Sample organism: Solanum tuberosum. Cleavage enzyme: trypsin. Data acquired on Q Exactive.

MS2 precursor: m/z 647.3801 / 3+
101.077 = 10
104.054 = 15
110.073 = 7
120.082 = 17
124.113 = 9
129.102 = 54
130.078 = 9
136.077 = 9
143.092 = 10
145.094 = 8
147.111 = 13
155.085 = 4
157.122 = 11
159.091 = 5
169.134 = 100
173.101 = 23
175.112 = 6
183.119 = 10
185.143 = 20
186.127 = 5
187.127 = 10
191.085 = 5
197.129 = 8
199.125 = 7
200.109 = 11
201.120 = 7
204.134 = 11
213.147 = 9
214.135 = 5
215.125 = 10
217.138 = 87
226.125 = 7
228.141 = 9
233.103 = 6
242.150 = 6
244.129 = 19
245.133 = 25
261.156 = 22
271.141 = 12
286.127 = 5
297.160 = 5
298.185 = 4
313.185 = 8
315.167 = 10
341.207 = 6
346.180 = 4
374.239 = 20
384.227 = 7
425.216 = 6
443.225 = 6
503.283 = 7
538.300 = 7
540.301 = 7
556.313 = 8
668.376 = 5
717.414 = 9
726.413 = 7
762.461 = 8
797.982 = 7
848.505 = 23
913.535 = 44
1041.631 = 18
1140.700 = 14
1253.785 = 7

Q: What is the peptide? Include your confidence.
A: IMTAAAQLVKPVTLELGGK
Confidence: very high
Next best: none found

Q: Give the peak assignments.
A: 169.134 = int(PV-CO), 217.138 = a2, 129.102 = y1-H2O, 913.535 = y9, 245.133 = b2, 848.505 = y17 2+, 261.156 = y3, 374.239 = y4, 244.129 = y3-NH3, 1041.631 = y10, 104.054 = immonium M, 1140.700 = y11, 147.111 = y1, 271.141 = int(AAQ), 204.134 = y2, 315.167 = int(TAAA), 717.414 = y7, 762.461 = y15 2+, 197.129 = int(PV), 313.185 = int(AQL), 797.982 = y16 2+, 1253.785 = y12, 384.227 = int(AAQL), 503.283 = y5, 540.301 = int(PVTLE), 242.150 = int(QL), 346.180 = b3